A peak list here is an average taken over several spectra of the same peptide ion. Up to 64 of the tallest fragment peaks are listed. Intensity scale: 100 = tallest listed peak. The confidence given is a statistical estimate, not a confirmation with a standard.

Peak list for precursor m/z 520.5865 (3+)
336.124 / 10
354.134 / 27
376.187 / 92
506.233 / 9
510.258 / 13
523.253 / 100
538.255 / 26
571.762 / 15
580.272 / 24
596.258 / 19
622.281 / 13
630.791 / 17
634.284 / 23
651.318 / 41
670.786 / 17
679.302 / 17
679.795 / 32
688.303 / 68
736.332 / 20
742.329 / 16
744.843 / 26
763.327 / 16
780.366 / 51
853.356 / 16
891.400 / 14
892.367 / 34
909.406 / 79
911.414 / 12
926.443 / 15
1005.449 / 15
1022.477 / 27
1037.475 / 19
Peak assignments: 336.124: internal DTH-H2O; 354.134: internal DTH; 376.187: y(4)+; 506.233: y(5)-NH3+; 510.258: a(5)+; 523.253: y(5)+; 538.255: b(5)+; 571.762: y(10)-NH3++; 580.272: y(10)++; 622.281: y(11)-NH3++; 630.791: y(11)++; 634.284: y(6)-NH3+; 651.318: y(6)+; 679.302: y(12)-H2O++; 679.795: y(12)-NH3++; 688.303: y(12)++; 736.332: y(13)-NH3++; 744.843: y(13)++; 763.327: y(7)-NH3+; 780.366: b(7)+; 891.400: b(8)-H2O+; 892.367: y(8)-NH3+; 909.406: b(8)+; 1005.449: y(9)-NH3+; 1022.477: y(9)+; 1037.475: b(9)+
Candidate: ALDTHIEEQFGSGR
Assignment confidence: confident

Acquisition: Material from Zea mays was analysed. Fragmented by CID.